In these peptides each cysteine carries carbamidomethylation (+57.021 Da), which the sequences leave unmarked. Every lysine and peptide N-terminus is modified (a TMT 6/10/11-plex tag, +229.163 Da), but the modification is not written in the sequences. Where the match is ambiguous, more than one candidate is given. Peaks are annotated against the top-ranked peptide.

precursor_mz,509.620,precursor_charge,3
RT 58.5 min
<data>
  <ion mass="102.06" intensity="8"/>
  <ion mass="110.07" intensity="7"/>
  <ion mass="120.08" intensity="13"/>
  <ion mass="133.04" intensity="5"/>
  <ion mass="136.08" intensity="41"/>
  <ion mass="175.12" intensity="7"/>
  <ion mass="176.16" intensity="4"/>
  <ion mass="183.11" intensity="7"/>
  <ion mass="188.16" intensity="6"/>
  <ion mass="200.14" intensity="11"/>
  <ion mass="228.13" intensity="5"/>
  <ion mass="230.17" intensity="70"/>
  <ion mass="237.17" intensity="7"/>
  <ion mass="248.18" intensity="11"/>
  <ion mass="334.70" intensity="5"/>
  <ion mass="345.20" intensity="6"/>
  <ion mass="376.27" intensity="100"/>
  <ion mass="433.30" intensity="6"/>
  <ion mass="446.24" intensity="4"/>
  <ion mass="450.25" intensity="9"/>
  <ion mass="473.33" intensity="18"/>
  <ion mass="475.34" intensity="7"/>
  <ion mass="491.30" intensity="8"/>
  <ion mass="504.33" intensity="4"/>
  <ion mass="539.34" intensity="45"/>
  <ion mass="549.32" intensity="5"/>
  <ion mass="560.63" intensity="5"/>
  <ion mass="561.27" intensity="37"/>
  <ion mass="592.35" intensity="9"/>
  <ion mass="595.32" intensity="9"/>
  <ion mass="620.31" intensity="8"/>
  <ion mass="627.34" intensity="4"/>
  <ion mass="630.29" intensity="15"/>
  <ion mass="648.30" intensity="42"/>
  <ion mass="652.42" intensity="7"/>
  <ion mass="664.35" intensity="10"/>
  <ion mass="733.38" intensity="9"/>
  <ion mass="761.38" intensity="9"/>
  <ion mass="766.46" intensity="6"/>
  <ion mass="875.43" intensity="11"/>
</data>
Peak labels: y1+ at 376.27; y2+ at 539.34; y3+ at 652.42; y4+ at 766.46; b1+ at 345.20; b2+ at 446.24; b3+ at 561.27; b4+ at 648.30; b5+ at 761.38; b6+ at 875.43; b4-H2O+ at 630.29; a4+ at 620.31; int IN-CO at 200.14; int IN at 228.13; imm Y at 136.08; intact tag at 230.17
Ranking: {"DTDSINLYK": "firm, 99%"}
PTMs: only the fixed ones
Calculated monoisotopic mass: 1525.8394 Da
Intensity explained: 69%
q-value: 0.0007
Order not shown by the fragments: none

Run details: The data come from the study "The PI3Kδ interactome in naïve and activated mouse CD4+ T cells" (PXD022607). The sample was prepared from Mus musculus. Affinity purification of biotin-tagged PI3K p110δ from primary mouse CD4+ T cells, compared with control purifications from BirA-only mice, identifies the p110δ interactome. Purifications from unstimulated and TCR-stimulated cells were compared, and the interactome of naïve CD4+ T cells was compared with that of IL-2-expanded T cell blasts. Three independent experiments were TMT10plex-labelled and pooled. Recorded for this sample: material: CD4+ T cell blasts; extract: streptavidin affinity purification; mixed: p110δ-AviTag vs control pull-down, unstimulated vs TCR-stimulated. enzyme=trypsin. Peptides were fragmented with HCD and the spectra were recorded on Q Exactive Plus.